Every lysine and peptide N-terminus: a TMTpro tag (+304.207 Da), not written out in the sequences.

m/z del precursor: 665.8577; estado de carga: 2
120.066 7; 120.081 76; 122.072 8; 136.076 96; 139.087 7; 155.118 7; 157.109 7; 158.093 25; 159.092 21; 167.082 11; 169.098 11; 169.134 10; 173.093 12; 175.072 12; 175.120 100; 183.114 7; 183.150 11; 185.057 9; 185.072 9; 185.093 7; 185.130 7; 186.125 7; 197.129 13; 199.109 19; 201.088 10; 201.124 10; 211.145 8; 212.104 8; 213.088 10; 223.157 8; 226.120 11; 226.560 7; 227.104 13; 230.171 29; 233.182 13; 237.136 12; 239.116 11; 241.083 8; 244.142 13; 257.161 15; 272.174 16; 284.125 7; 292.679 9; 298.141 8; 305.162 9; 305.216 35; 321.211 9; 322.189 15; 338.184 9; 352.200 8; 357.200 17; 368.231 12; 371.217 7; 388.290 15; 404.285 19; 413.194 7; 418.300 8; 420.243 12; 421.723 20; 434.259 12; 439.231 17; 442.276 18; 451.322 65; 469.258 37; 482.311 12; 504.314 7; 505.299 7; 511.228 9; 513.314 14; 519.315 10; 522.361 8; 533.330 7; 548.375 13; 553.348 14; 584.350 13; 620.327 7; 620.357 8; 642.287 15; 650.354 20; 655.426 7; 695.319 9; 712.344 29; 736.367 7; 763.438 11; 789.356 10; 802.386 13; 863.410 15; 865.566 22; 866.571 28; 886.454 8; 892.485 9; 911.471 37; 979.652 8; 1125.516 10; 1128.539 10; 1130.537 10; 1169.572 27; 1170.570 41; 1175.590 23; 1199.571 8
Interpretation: DVMLETYR (prob. 0.99)
Theoretical neutral mass: 1329.6923 Da | Precursor error: +6.4 ppm | Intensity explained: 24% | Bonds covered: 7 of 7 | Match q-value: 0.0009
Labelled peaks: imm. Y = 136.076 | y1-18 = 157.109 | y1-17 = 158.093 | y1 = 175.120 | tag ion = 305.216 | y2 = 338.184 | b1 = 420.243 | y3 = 439.231 | b2 = 519.315 | b3 = 650.354 | b4 = 763.438 | b5 = 892.485 | y7 = 911.471

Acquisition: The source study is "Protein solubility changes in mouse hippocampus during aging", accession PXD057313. Origin (species): Mus musculus. The peptides result from digestion with trypsin. Instrument and fragmentation method: Orbitrap Exploris 480, HCD.